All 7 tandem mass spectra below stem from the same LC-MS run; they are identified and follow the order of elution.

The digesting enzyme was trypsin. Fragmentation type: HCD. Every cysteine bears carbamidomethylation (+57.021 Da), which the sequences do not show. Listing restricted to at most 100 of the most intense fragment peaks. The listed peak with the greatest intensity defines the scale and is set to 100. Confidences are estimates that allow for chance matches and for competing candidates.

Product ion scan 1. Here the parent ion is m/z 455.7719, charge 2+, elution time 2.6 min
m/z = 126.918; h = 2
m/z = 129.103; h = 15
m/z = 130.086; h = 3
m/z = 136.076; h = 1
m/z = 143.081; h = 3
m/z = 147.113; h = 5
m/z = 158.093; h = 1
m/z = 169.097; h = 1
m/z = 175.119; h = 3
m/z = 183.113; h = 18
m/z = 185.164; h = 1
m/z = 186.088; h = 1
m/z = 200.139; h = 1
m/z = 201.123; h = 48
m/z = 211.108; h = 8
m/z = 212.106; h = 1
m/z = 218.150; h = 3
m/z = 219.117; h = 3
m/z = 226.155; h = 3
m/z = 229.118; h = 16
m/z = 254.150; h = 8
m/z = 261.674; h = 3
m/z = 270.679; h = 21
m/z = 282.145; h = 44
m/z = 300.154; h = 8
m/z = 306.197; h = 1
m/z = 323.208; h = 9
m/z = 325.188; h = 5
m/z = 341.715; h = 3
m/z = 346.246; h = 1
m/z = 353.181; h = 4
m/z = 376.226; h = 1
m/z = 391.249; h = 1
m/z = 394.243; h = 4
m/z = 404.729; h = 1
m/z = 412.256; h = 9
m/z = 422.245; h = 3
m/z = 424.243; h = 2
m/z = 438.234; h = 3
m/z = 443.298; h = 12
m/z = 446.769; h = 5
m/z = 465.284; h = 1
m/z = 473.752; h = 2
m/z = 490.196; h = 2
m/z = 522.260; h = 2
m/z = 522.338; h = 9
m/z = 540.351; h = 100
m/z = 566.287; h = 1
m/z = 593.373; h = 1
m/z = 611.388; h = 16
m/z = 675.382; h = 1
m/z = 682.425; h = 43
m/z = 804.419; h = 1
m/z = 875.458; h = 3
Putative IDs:
1. EVAAPPKAK (0.99)
Ion assignments: {"147.113": "y1", "218.150": "y2", "346.246": "y3", "443.298": "y4", "540.351": "y5", "270.679": "y5 2+", "611.388": "y6", "306.197": "y6 2+", "682.425": "y7", "341.715": "y7 2+", "391.249": "y8 2+", "229.118": "b2", "300.154": "b3", "129.103": "y1-H2O", "130.086": "y1-NH3", "200.139": "y2-H2O", "211.108": "b2-H2O", "282.145": "b3-H2O", "353.181": "b4-H2O", "675.382": "b7-H2O", "201.123": "a2", "446.769": "prec-H2O 2+", "143.081": "int(AA)", "169.097": "int(AP)", "226.155": "int(PK)", "323.208": "int(PPK)", "394.243": "int(APPK)"}

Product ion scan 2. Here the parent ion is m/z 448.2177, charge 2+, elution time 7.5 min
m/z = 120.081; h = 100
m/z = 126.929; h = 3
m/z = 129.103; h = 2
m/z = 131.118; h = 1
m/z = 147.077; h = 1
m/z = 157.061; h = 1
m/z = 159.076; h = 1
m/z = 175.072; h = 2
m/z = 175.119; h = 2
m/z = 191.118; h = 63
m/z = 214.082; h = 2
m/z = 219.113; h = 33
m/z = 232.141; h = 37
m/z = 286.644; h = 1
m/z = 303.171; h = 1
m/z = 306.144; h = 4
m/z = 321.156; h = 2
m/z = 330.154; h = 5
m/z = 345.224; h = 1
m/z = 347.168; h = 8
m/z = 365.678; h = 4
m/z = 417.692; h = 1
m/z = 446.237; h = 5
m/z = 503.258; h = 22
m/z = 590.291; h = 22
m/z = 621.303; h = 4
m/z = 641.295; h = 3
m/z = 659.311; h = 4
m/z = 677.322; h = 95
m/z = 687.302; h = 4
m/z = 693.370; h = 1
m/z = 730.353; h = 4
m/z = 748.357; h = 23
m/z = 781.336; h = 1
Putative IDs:
1. FASSGVDGR (0.99)
Ion assignments: {"175.119": "y1", "232.141": "y2", "347.168": "y3", "446.237": "y4", "503.258": "y5", "590.291": "y6", "677.322": "y7", "748.357": "y8", "219.113": "b2", "306.144": "b3", "286.644": "y6-H2O 2+", "659.311": "y7-H2O", "730.353": "y8-H2O", "365.678": "y8-H2O 2+", "191.118": "a2", "147.077": "int(SS-CO)", "157.061": "int(SS-H2O)", "159.076": "int(AS)", "175.072": "int(SS)", "120.081": "imm F"}

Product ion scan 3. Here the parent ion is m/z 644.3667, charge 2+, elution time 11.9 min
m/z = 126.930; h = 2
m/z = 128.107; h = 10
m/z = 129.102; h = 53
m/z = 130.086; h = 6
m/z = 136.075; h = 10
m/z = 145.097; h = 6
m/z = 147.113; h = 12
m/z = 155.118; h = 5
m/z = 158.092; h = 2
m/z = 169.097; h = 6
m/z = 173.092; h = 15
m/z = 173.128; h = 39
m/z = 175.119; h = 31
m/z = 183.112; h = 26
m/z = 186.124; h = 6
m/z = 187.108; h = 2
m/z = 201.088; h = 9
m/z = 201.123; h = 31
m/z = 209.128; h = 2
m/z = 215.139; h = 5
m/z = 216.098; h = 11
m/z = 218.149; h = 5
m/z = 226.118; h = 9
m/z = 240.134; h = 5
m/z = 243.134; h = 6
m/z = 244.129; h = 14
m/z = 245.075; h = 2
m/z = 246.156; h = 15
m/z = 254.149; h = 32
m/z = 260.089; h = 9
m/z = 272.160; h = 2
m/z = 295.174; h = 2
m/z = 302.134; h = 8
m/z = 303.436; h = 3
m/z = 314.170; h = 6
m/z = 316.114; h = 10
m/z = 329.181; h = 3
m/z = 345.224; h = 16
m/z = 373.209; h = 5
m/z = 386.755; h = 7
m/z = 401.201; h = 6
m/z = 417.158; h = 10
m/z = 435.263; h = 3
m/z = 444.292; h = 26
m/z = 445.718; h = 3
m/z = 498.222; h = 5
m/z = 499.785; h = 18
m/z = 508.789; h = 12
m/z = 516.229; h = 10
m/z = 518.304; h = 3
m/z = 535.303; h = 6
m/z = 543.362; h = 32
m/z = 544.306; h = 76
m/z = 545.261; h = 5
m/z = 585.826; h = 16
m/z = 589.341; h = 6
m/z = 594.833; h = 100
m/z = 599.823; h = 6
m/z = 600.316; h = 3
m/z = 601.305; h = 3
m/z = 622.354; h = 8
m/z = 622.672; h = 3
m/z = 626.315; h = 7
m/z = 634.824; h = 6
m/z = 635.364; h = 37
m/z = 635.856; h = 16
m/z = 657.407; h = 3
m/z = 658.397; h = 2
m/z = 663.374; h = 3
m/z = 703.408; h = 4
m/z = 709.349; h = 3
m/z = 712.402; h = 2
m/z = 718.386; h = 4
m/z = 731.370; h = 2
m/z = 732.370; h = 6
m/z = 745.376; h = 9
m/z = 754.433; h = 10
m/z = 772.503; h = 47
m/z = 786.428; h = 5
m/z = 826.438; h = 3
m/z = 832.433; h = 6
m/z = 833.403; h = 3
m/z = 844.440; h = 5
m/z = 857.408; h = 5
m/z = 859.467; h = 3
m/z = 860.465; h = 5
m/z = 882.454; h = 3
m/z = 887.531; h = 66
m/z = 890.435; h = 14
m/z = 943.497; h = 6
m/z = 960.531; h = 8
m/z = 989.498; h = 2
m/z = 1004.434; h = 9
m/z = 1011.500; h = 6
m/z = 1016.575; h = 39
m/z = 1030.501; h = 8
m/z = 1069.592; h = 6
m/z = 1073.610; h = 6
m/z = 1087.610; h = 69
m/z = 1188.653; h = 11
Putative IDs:
1. VTAEDKTVVVAR (0.99)
Ion assignments: {"175.119": "y1", "246.156": "y2", "345.224": "y3", "444.292": "y4", "543.362": "y5", "772.503": "y7", "386.755": "y7 2+", "887.531": "y8", "1016.575": "y9", "508.789": "y9 2+", "1087.610": "y10", "544.306": "y10 2+", "1188.653": "y11", "594.833": "y11 2+", "201.123": "b2", "272.160": "b3", "401.201": "b4", "516.229": "b5", "745.376": "b7", "844.440": "b8", "158.092": "y1-NH3", "435.263": "y8-H2O 2+", "499.785": "y9-H2O 2+", "1069.592": "y10-H2O", "535.303": "y10-H2O 2+", "585.826": "y11-H2O 2+", "183.112": "b2-H2O", "254.149": "b3-H2O", "498.222": "b5-H2O", "626.315": "b6-H2O", "173.128": "a2", "373.209": "a4", "635.364": "prec-H2O 2+", "635.856": "prec-NH3 2+", "145.097": "int(TA-CO)", "173.092": "int(TA)", "201.088": "int(AE)", "244.129": "int(DK)", "245.075": "int(ED)", "302.134": "int(TAE)", "316.114": "int(AED)", "417.158": "int(TAED)"}

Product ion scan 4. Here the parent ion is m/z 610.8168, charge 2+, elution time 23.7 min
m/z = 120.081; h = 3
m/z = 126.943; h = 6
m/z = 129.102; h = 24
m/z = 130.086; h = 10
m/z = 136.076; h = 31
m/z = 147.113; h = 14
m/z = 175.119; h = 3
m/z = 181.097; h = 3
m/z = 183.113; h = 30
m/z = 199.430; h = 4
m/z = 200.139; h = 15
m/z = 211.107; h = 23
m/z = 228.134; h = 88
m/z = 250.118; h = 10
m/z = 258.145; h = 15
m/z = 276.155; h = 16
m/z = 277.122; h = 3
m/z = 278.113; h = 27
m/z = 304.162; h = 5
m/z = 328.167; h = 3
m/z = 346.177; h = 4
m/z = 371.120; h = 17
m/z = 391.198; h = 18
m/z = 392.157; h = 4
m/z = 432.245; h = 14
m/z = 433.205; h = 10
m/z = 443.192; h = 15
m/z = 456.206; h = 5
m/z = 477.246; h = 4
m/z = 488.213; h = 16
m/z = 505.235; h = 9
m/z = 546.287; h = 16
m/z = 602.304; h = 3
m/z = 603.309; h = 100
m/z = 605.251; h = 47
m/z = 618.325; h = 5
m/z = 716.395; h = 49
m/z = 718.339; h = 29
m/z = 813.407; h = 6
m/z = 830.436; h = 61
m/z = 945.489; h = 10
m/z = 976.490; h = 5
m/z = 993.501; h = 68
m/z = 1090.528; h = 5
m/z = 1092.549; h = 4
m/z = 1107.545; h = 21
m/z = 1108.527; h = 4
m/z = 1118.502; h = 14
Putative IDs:
1. LNYNIGNGVEK (0.99)
Ion assignments: {"147.113": "y1", "276.155": "y2", "432.245": "y4", "546.287": "y5", "603.309": "y6", "716.395": "y7", "830.436": "y8", "993.501": "y9", "1107.545": "y10", "228.134": "b2", "391.198": "b3", "505.235": "b4", "618.325": "b5", "129.102": "y1-H2O", "130.086": "y1-NH3", "258.145": "y2-H2O", "813.407": "y8-NH3", "211.107": "b2-NH3", "488.213": "b4-NH3", "200.139": "a2", "477.246": "a4", "602.304": "prec-NH3 2+", "250.118": "int(NY-CO)", "278.113": "int(NY)", "392.157": "int(NYN)", "136.076": "imm Y"}

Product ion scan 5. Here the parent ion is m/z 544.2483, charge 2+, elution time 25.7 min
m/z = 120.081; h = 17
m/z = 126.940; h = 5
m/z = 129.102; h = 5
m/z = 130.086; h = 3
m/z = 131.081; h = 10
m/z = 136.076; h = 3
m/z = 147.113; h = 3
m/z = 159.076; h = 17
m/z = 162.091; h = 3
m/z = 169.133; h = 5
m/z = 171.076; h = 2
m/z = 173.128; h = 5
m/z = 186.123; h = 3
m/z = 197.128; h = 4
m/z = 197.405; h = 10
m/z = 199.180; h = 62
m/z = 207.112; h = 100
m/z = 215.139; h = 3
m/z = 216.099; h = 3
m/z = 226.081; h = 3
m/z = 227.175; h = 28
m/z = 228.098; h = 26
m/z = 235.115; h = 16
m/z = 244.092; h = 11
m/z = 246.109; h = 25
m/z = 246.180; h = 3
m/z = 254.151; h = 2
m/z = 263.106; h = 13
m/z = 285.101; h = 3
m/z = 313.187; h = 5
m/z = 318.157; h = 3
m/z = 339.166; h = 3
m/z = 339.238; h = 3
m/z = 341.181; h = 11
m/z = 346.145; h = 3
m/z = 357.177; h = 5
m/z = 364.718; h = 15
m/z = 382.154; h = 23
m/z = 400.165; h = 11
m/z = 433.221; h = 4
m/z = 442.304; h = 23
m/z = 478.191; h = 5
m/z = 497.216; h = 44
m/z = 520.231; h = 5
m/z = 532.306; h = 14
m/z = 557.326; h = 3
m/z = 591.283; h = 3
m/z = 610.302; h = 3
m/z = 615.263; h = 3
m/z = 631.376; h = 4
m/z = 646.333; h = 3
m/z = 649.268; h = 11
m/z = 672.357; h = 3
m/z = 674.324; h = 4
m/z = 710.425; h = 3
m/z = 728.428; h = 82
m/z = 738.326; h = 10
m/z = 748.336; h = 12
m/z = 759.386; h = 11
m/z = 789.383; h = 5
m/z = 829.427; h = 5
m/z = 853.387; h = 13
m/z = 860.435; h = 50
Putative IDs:
1. SFNELPHM[Oxidation]P (0.99)
Ion assignments: {"263.106": "y2", "400.165": "y3", "497.216": "y4", "610.302": "y5", "853.387": "y7", "478.191": "b4", "591.283": "b5", "382.154": "y3-H2O", "433.221": "y4-CH4SO", "789.383": "y7-CH4SO", "207.112": "a2", "339.166": "int(NEL-H2O)", "357.177": "int(NEL)", "120.081": "imm F"}
Looks chimeric with: LITSDDPVVK [z=2] - y1 147.113, b2 227.175, y2 246.180, y4 442.304, y5 557.326, y6 672.357, y7 759.386, y8 860.435

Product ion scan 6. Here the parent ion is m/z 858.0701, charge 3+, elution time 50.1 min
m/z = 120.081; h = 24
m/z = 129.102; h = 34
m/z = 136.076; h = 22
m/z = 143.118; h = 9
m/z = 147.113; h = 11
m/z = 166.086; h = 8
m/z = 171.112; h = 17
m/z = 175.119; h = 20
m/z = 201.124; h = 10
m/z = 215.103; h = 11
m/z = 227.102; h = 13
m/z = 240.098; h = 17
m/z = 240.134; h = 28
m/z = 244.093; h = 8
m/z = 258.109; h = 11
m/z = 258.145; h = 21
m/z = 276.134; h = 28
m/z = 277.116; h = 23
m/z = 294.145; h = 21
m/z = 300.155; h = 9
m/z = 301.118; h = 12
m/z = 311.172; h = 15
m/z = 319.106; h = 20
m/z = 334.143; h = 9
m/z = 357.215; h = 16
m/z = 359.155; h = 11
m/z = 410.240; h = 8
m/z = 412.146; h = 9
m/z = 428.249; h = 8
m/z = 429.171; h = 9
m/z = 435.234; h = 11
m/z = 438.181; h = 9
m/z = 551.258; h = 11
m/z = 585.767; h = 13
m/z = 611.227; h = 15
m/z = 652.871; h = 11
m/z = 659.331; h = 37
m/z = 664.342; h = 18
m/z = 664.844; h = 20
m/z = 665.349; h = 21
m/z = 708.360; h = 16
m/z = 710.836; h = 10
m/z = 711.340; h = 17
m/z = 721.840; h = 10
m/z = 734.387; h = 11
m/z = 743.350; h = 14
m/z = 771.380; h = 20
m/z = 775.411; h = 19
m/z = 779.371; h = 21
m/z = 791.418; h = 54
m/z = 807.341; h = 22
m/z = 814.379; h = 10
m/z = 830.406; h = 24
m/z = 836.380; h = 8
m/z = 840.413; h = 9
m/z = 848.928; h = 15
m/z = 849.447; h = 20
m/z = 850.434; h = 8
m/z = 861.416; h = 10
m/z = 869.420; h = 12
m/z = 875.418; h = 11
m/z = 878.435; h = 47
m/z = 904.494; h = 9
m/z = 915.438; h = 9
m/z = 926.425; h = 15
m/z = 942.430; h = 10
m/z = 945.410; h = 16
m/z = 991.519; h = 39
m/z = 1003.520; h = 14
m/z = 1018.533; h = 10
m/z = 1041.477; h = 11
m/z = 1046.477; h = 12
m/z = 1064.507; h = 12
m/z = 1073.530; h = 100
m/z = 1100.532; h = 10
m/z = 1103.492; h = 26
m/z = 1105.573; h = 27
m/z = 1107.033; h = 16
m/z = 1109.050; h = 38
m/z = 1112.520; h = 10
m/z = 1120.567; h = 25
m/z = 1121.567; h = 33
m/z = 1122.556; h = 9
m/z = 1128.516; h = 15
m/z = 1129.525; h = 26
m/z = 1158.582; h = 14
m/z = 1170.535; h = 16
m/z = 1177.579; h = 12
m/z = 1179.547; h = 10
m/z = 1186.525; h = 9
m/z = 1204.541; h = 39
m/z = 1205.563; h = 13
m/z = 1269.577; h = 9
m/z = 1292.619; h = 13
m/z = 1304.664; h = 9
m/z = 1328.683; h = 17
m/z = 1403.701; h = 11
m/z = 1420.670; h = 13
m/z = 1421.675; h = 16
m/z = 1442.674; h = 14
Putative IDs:
1. KIEYDGYGPM[Oxidation]VVTGTDGNPGCLGR (0.90)
Ion assignments: {"175.119": "y1", "659.331": "y6", "830.406": "y8", "945.410": "y9", "1046.477": "y10", "1103.492": "y11", "1204.541": "y12", "869.420": "b7", "926.425": "b8", "1170.535": "b10", "585.767": "b10 2+", "1269.577": "b11", "814.379": "b15 2+", "1186.525": "y12-H2O", "1304.664": "b12-CH4SO", "136.076": "imm Y"}
Looks chimeric with: ASVVAPSGDEKEAQVSNLGGGNFAIR [z=3] - b3 258.145, b4 357.215, b5 428.249, y8 791.418, y11 1105.573

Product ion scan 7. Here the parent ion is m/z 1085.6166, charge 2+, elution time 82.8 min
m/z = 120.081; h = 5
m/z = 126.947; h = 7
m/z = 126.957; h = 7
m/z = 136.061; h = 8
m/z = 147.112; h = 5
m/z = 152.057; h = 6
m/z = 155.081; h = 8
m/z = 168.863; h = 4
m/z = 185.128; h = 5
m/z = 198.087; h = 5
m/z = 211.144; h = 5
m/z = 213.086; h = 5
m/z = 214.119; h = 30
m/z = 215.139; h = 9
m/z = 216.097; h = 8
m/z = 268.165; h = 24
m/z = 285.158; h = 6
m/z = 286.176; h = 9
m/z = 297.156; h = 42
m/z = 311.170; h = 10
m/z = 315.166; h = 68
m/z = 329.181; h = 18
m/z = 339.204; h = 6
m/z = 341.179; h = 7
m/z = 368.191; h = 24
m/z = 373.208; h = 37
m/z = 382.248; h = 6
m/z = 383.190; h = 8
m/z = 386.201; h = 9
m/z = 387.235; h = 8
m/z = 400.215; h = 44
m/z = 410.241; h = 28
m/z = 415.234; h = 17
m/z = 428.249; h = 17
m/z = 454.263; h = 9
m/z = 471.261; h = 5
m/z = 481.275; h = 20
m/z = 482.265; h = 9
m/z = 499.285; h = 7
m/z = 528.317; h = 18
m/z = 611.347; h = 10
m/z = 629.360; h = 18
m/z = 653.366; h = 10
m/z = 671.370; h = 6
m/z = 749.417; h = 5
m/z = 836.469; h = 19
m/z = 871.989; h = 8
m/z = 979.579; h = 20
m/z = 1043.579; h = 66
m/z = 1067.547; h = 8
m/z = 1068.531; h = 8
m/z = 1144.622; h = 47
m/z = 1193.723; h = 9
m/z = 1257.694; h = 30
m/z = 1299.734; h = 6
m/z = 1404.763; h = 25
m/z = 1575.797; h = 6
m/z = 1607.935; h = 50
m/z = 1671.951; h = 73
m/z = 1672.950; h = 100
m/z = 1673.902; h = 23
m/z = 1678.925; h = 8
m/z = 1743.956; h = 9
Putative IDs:
1. VNTIAPGLFLTPLLM[Oxidation]SLPEK (0.99)
Ion assignments: {"147.112": "y1", "373.208": "y3", "1043.579": "y9", "1144.622": "y10", "1257.694": "y11", "629.360": "y11 2+", "1404.763": "y12", "1671.951": "y15", "836.469": "y15 2+", "871.989": "y16 2+", "214.119": "b2", "315.166": "b3", "428.249": "b4", "499.285": "b5", "653.366": "b7", "979.579": "y9-CH4SO", "1607.935": "y15-CH4SO", "297.156": "b3-H2O", "410.241": "b4-H2O", "481.275": "b5-H2O", "482.265": "b5-NH3", "749.417": "b8-NH3", "155.081": "int(PG)", "185.128": "int(IA)", "198.087": "int(NT-H2O)", "211.144": "int(PL)", "215.139": "int(TI)", "216.097": "int(NT)", "268.165": "int(PGL)", "286.176": "int(TIA)", "311.170": "int(NTI-H2O)", "329.181": "int(NTI)", "339.204": "int(IAPG)", "400.215": "int(NTIA)", "415.234": "int(PGLF)", "471.261": "int(PLLM[Oxidation])", "528.317": "int(PGLFL)", "120.081": "imm F", "1672.950": "y15 isotope"}